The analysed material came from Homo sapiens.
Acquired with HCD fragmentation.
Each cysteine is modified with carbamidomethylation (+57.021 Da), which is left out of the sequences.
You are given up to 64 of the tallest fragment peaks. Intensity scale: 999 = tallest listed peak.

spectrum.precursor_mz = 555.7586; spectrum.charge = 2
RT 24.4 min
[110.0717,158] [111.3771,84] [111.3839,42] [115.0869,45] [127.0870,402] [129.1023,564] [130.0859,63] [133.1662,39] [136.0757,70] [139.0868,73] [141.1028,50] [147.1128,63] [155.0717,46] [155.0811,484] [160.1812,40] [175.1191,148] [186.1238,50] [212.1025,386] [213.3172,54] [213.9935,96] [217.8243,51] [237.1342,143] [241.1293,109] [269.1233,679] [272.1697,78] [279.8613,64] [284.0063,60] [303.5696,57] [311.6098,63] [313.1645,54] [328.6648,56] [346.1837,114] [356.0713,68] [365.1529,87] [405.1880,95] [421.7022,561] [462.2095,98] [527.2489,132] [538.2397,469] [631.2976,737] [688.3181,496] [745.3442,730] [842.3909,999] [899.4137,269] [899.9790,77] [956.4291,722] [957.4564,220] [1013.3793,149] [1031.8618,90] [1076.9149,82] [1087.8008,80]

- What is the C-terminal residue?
  Arginine (R).

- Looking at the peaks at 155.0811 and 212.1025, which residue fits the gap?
  The gap equals 57.0214 and corresponds to glycine (G), which has a residue mass of 57.0215.

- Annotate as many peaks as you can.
  175.1191 [y1], 346.1837 [y3], 631.2976 [y6], 688.3181 [y7], 745.3442 [y8], 842.3909 [y9], 421.7022 [y9²⁺], 899.4137 [y10], 956.4291 [y11], 527.2489 [y12²⁺], 155.0811 [b2], 212.1025 [b3], 269.1233 [b4], 405.1880 [b6-H2O], 462.2095 [b7-H2O], 127.0870 [a2], 241.1293 [a4]

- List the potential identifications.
  GPGGPGGPGMGNR
Match confidence: 99%

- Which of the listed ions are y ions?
  y1, y3, y6, y7, y8, y9, y10, y11 and y12.

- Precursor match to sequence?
  The m/z should be 555.7591 in theory, so the error is -0.9 ppm.

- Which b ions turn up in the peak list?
  b2, b3 and b4.

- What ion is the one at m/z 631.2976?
  That peak, m/z 631.2976, is y6: the last 6 residues (PGMGNR), charge 1+.